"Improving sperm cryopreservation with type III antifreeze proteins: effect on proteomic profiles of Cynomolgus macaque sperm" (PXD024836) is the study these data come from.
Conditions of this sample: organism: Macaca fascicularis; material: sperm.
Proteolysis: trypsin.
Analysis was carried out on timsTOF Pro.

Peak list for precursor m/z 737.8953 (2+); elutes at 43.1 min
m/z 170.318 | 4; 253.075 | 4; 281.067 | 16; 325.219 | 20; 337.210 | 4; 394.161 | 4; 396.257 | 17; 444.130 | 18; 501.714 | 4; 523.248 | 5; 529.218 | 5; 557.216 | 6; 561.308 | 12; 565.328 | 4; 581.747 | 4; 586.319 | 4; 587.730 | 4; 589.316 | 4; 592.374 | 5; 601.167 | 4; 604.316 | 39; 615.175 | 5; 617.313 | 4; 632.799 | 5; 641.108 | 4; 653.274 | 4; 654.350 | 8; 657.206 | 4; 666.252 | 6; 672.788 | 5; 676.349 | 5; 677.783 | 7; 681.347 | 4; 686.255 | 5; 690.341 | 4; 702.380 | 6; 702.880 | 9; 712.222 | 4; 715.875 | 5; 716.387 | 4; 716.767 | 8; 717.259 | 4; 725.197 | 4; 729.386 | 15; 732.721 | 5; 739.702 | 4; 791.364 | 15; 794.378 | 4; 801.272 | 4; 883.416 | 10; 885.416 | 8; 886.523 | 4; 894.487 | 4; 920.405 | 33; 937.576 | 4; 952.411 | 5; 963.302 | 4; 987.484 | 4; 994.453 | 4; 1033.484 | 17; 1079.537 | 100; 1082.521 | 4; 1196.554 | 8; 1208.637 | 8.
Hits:
1) APVKPVNFVSSSSR (prob. 0.50)
Measured neutral mass: 1473.776 Da
Fragment matches:
m/z 170.318 | 4 [n/a]; 253.075 | 4 [n/a]; 281.067 | 16 [n/a]; 325.219 | 20 [int. PVK]; 337.210 | 4 [n/a]; 394.161 | 4 [n/a]; 396.257 | 17 [b4]; 444.130 | 18 [n/a]; 501.714 | 4 [n/a]; 523.248 | 5 [y5]; 529.218 | 5 [n/a]; 557.216 | 6 [n/a]; 561.308 | 12 [n/a]; 565.328 | 4 [n/a]; 581.747 | 4 [n/a]; 586.319 | 4 [n/a]; 587.730 | 4 [n/a]; 589.316 | 4 [n/a]; 592.374 | 5 [b6]; 601.167 | 4 [n/a]; 604.316 | 39 [y11^2]; 615.175 | 5 [n/a]; 617.313 | 4 [n/a]; 632.799 | 5 [n/a]; 641.108 | 4 [n/a]; 653.274 | 4 [n/a]; 654.350 | 8 [n/a]; 657.206 | 4 [n/a]; 666.252 | 6 [n/a]; 672.788 | 5 [n/a]; 676.349 | 5 [n/a]; 677.783 | 7 [n/a]; 681.347 | 4 [n/a]; 686.255 | 5 [n/a]; 690.341 | 4 [n/a]; 702.380 | 6 [y13^2]; 702.880 | 9 [y13^2 iso1]; 712.222 | 4 [n/a]; 715.875 | 5 [n/a]; 716.387 | 4 [n/a]; 716.767 | 8 [n/a]; 717.259 | 4 [n/a]; 725.197 | 4 [n/a]; 729.386 | 15 [parent-NH3^2]; 732.721 | 5 [n/a]; 739.702 | 4 [n/a]; 791.364 | 15 [n/a]; 794.378 | 4 [n/a]; 801.272 | 4 [n/a]; 883.416 | 10 [y8]; 885.416 | 8 [n/a]; 886.523 | 4 [n/a]; 894.487 | 4 [n/a]; 920.405 | 33 [n/a]; 937.576 | 4 [n/a]; 952.411 | 5 [n/a]; 963.302 | 4 [n/a]; 987.484 | 4 [n/a]; 994.453 | 4 [n/a]; 1033.484 | 17 [n/a]; 1079.537 | 100 [y10]; 1082.521 | 4 [n/a]; 1196.554 | 8 [n/a]; 1208.637 | 8 [n/a].